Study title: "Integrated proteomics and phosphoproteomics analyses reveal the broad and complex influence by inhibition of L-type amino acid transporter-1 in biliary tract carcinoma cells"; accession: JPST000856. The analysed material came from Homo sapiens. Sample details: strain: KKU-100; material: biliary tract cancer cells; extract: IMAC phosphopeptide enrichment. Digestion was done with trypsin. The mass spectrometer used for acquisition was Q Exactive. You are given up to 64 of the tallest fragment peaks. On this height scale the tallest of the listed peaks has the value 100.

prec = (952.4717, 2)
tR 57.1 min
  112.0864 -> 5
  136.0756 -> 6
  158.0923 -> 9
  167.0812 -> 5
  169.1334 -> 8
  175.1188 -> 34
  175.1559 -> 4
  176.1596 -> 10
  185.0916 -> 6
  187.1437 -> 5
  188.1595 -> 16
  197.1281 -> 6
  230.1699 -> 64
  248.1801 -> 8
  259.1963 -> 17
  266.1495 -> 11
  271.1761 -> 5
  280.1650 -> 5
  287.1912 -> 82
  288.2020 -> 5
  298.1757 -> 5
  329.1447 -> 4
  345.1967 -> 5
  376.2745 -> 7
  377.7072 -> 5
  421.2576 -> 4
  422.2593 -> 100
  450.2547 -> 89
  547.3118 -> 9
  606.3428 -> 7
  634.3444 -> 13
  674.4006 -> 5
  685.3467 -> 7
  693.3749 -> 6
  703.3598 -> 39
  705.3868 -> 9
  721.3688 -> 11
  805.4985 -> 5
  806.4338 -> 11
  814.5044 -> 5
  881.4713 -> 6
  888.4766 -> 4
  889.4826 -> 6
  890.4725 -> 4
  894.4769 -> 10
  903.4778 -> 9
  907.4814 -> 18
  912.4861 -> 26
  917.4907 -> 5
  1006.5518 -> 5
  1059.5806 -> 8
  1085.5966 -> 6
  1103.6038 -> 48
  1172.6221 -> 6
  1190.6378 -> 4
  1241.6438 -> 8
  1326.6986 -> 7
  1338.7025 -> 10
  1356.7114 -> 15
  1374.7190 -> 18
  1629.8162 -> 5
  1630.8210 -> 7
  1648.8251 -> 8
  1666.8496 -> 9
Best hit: (tmt)-GYPSS(ph)PVTTASGTTLR, more likely than not, 75%; or (tmt)-GYPS(ph)SPVTTASGTTLR, less likely, 25%
Positional isomers that this scan does not fully resolve.
Organism: Homo sapiens
Measured neutral mass: 1902.929 Da
Fragment ions for the first candidate:
175.12 → y1
288.20 → y2
705.39 → y7
806.43 → y8
907.48 → y9
1006.55 → y10
1103.60 → y11
287.19 → b1
450.25 → b2
547.31 → b3
634.34 → b4
158.09 → y1-NH3
271.18 → y2-NH3
1085.60 → y11-H2O
1356.71 → y14-H3PO4
703.36 → b5-H3PO4
1172.62 → b10-H3PO4
259.20 → a1
422.26 → a2
606.34 → a4
903.48 → p-H3PO4++
167.08 → internal PS-H2O
169.13 → internal PV-CO
185.09 → internal PS
197.13 → internal PV
280.17 → internal PVT-H2O
298.18 → internal PVT
112.09 → imm(R-NH3)
136.08 → imm(Y)
230.17 → intact tag